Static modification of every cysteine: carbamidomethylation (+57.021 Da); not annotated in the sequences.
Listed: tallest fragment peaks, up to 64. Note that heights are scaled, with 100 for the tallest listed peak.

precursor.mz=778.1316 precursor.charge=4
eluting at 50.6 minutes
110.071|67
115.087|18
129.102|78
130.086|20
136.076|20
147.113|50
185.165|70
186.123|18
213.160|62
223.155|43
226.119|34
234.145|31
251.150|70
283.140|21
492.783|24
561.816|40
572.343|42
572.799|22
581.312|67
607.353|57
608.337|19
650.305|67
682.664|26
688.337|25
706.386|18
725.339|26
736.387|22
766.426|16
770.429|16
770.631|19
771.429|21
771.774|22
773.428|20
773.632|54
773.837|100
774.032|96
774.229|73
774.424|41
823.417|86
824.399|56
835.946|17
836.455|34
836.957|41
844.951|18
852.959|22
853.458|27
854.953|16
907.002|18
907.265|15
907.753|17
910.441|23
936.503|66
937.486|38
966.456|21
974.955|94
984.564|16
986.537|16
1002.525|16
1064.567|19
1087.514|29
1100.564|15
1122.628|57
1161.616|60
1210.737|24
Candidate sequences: {"HLANATTDLMKLDHEEEPQLSEPYLSK": 0.90}
Elemental formula: C135H213N35O47S; Theoretical neutral mass: 3108.5074 Da; Precursor error: -3.2 ppm; Intensity explained: 52%; Bonds covered: 12 of 26; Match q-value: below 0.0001; Residues the ladder does not order: H1-L2, A3-D8, M10-E16, P23-L25
Peak labels: 147.113: y1, 234.145: y2, 607.353: y5, 736.387: y6, 823.417: y7, 936.503: y8, 1064.567: y9, 1161.616: y10, 581.312: y10²⁺, 251.150: b2, 824.399: b8, 937.486: b9, 910.441: b16²⁺, 974.955: b17²⁺, 650.305: b17³⁺, 682.664: b18³⁺, 1087.514: b19²⁺, 725.339: b19³⁺, 129.102: y1-H2O, 130.086: y1-NH3, 572.799: y10-NH3²⁺, 966.456: b17-NH3²⁺, 223.155: a2, 773.632: precursor-H2O⁴⁺, 226.119: internal PQ, 110.071: Imm-H, 136.076: Imm-Y

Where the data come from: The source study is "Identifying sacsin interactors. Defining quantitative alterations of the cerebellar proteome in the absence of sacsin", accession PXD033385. The study covers Homo sapiens and Mus musculus. Experimental condition: strain: C57BL/6; material: cerebellum; genotype: Sacs knockout; extract: whole tissue lysate (8 M urea); method: Orbitrap Exploris 480. Digestion was done with trypsin. The data were collected using HCD fragmentation.